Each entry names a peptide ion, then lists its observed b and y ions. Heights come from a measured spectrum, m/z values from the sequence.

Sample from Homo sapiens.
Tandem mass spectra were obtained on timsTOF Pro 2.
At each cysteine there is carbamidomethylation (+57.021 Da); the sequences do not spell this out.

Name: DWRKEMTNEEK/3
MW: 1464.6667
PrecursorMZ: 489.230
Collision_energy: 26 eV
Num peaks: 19
302.114 32 b2
358.180 42 b5++
405.198 41 y3
423.700 72 b6++
458.215 26 b3
474.224 47 b7++
519.241 43 y4
531.245 70 b8++
582.788 29 y9++
586.310 45 b4
595.767 52 b9++
620.289 58 y5
660.288 100 b10++
715.352 22 b5
751.329 31 y6
846.393 21 b6
880.372 17 y7
947.440 36 b7
1190.526 19 b9

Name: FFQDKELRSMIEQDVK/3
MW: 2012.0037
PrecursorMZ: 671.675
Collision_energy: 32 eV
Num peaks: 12
246.181 79 y2
295.144 50 b2
423.203 75 b3
489.267 52 y4
666.325 100 b5
738.398 68 y12++
795.367 79 b6
795.911 76 y13++
826.909 71 b13++
859.941 7 y14++
884.422 64 b14++
933.956 45 b15++

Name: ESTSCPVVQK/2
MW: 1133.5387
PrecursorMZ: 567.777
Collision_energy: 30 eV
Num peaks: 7
374.240 78 y3
473.308 42 y4
570.361 100 y5
730.392 61 y6
817.424 52 y7
918.471 47 y8
1005.503 55 y9